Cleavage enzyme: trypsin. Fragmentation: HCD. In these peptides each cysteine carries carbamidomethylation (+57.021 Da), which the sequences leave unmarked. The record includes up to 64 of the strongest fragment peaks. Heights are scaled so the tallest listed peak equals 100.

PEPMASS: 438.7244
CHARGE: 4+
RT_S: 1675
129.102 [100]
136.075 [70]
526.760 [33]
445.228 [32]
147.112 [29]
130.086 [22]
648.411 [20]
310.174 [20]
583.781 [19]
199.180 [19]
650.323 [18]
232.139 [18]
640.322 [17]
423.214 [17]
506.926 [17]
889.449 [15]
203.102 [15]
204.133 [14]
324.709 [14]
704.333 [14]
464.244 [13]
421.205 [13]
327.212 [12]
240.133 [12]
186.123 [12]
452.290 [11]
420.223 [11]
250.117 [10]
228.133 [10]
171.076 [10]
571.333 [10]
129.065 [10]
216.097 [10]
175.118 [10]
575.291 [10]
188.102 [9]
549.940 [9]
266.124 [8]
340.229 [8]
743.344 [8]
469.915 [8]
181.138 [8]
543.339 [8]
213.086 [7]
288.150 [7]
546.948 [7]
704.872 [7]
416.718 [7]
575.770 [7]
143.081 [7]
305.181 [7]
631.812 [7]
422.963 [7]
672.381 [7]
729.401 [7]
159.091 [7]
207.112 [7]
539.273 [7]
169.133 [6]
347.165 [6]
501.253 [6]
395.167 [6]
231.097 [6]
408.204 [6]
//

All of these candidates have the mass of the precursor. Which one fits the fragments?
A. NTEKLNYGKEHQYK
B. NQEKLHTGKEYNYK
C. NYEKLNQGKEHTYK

Result: A, NTEKLNYGKEHQYK. Count the b and y ions that match: 13 for A, 2 for B and 3 for C.

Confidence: 0.99
Assigned peaks: 147.11 y1+, 310.17 y2+, 575.29 y4+, 288.15 y4++, 704.33 y5+, 416.72 y6++, 889.45 y7+, 445.23 y7++, 526.76 y8++, 583.78 y9++, 640.32 y10++, 469.92 y11+++, 216.10 b2+, 129.10 y1-H2O+, 130.09 y1-NH3+, 420.22 y3-H2O+, 421.21 y3-NH3+, 408.20 y6-NH3++, 631.81 y10-NH3++, 423.21 b7-H2O++, 188.10 a2+, 186.12 int. GK, 203.10 int. TE-CO, 213.09 int. TE-H2O, 228.13 int. LN, 231.10 int. TE, 266.12 int. HQ, 395.17 int. EHQ, 136.08 imm Y